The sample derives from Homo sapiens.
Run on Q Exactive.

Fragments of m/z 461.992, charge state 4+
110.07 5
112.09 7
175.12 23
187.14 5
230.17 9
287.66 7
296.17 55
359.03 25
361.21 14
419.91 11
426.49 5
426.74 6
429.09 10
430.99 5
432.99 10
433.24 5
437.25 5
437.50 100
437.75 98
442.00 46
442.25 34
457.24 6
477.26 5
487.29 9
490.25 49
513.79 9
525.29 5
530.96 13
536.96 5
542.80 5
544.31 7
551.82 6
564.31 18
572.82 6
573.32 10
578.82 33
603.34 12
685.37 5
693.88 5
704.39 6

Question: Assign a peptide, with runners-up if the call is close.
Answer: [TMT6plex]-MEITIRNS[Phospho]PYRR
Confidence: 0.98

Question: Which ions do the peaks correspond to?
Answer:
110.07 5 ?
112.09 7 immonium R-NH3
175.12 23 y1
187.14 5 ?
230.17 9 intact tag
287.66 7 y4-NH3++
296.17 55 y4++
359.03 25 ?
361.21 14 b1
419.91 11 ?
426.49 5 ?
426.74 6 ?
429.09 10 ?
430.99 5 ?
432.99 10 ?
433.24 5 ?
437.25 5 ?
437.50 100 precursor-H3PO4++++
437.75 98 precursor-H3PO4++++ isotope
442.00 46 ?
442.25 34 ?
457.24 6 ?
477.26 5 y3-NH3
487.29 9 b6++
490.25 49 b2
513.79 9 ?
525.29 5 ?
530.96 13 ?
536.96 5 ?
542.80 5 ?
544.31 7 b7++
551.82 6 ?
564.31 18 ?
572.82 6 y9-H3PO4++
573.32 10 y4-H2O
578.82 33 b8-H3PO4++
603.34 12 b3
685.37 5 ?
693.88 5 y11-H3PO4++
704.39 6 b4

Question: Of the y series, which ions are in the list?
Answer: y1 and y4.

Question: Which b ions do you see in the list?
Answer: b1, b2, b3, b4, b6 and b7.

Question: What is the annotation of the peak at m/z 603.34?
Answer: The signal at m/z 603.34 is annotated b3: the first 3 residues (MEI), charge 1+.